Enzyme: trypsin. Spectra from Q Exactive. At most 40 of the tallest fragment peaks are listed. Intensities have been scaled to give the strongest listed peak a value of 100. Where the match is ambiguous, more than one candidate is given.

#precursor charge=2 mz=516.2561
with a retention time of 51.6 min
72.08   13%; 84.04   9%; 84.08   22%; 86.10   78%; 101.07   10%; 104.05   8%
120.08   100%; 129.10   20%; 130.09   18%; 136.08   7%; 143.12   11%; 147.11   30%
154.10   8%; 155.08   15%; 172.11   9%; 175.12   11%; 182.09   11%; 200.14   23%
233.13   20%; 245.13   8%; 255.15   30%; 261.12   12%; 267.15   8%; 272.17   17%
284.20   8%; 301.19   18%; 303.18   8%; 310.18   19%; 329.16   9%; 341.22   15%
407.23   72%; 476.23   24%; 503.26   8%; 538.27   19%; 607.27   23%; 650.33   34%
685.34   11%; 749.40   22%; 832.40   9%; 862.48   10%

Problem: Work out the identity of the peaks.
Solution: 147.11 (y1) | 310.18 (y2) | 407.23 (y3) | 538.27 (y4) | 685.34 (y5) | 832.40 (y6) | 129.10 (y1-H2O) | 130.09 (y1-NH3) | 261.12 (y4-NH3++) | 182.09 (b2-H2O) | 329.16 (b3-H2O) | 476.23 (b4-H2O) | 607.27 (b5-H2O) | 101.07 (a1) | 172.11 (a2) | 84.04 (imm(Q-NH3)) | 84.08 (imm(K-NH3)) | 104.05 (imm(M)) | 120.08 (imm(F)) | 136.08 (imm(Y))

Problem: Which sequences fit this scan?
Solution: QAFFMPYK
P(correct): 99%
Probably mixed in: GILVFAEQR, charge 2, m/z 516.80; its peaks: 175.12 (y1) | 284.20 (b3) | 303.18 (y2) | 503.26 (y4) | 650.33 (y5) | 749.40 (y6) | 862.48 (y7)